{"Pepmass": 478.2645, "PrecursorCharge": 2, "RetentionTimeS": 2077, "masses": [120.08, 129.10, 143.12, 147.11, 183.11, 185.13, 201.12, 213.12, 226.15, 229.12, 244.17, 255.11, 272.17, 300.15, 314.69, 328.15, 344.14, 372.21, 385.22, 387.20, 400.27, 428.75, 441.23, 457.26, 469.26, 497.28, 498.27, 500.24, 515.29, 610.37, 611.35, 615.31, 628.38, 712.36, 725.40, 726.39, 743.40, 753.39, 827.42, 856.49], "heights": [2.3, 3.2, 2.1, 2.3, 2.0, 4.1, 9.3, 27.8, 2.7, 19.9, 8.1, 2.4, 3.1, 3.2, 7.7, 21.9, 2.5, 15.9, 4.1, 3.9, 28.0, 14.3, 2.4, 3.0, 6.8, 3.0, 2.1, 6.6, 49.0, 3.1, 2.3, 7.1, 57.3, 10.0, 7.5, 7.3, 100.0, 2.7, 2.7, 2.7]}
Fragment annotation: 129.10 [y1-H2O], 147.11 [y1], 185.13 [a2], 201.12 [int LD-CO], 213.12 [b2], 226.15 [y2-H2O], 229.12 [int LD], 244.17 [y2], 300.15 [a3], 314.69 [y5(2+)], 328.15 [b3], 344.14 [int DLD], 372.21 [y6(2+)], 385.22 [int LDR], 400.27 [y3], 428.75 [y7(2+)], 441.23 [b4], 469.26 [prec-H2O(2+)], 497.28 [y4-H2O], 498.27 [y4-NH3], 515.29 [y4], 610.37 [y5-H2O], 611.35 [y5-NH3], 628.38 [y5], 712.36 [b6], 725.40 [y6-H2O], 743.40 [y6], 856.49 [y7]
Match: (+42.01)-GLDLDRPK (99%)
Modifications: acetylation on the N-terminus; Elemental formula: C41H70N12O14; Calculated monoisotopic mass: 954.5134 Da; Share of listed intensity explained: 90%; Measured neutral mass: 954.514 Da; Order taken from the database: none

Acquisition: Source organism: Homo sapiens. The enzyme used for digestion was trypsin. The peptide ions were fragmented by HCD.